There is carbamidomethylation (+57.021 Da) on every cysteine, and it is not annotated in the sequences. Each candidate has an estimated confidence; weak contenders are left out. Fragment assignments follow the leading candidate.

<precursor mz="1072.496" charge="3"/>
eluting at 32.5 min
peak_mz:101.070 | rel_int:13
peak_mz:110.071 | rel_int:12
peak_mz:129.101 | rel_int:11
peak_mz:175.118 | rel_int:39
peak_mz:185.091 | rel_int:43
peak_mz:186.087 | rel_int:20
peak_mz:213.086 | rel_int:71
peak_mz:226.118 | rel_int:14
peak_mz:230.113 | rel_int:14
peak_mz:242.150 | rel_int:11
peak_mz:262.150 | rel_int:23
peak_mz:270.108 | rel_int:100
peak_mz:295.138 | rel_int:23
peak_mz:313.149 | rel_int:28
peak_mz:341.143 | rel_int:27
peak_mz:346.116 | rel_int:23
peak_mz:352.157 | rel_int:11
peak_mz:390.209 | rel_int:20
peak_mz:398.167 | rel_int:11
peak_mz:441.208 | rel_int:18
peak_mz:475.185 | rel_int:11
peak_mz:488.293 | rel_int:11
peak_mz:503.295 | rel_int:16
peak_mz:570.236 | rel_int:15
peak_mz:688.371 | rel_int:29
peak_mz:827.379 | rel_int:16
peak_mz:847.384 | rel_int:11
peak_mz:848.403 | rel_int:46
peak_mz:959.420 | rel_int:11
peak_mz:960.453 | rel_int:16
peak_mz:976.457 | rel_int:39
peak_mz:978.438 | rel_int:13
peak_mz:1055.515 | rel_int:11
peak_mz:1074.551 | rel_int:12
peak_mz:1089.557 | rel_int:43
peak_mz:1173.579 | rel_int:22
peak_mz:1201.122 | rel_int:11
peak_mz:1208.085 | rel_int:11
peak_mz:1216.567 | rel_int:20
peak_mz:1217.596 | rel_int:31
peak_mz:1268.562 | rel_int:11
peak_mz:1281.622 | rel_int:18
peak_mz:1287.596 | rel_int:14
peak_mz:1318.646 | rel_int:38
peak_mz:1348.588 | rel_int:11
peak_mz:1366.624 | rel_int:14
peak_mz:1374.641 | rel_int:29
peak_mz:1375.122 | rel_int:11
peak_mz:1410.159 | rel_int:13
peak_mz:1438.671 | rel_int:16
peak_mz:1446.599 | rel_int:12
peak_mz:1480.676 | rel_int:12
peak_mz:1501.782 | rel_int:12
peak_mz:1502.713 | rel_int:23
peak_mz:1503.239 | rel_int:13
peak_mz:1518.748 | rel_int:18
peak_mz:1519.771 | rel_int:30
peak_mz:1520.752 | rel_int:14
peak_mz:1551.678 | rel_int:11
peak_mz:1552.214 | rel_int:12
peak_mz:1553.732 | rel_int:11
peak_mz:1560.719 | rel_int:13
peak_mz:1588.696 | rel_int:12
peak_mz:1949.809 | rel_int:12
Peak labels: 175.118 y(1) +R | 262.150 y(2) +S | 390.209 y(3) +Q | 503.295 y(4) +L | 688.371 y(6) +GQ | 848.403 y(7) +C | 976.457 y(8) +Q | 1089.557 y(9) +I | 1217.596 y(10) +Q | 1318.646 y(11) +T | 1518.748 y(13) +SL | 213.086 b(2) +PD | 270.108 b(3) +G | 341.143 b(4) +A | 398.167 b(5) +G | 959.420 y(8)-17 | 1208.085 y(21)-17(2+) | 1348.588 b(14)-17 | 185.091 a(2) | 313.149 a(4) | 186.087 int QG | 230.113 int TQ | 242.150 int LQ | 346.116 int QGC | 101.070 immonium Q
Matches:
  PDGAGAGEESPRLQGCDSLTQIQCGQLQSR (98%)
Modified residues: only the fixed ones; Elemental formula: C128H211N43O50S2; Explained intensity: 56%; Backbone bonds with an ion: 15 of 29; Observed mass: 3214.466 Da; Order taken from the database: P1-D2, A6-D17, S18-L19, G25-Q26

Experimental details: Sample conditions: run type: standard. MS/MS fragmentation: HCD. The peptides are synthetic standards.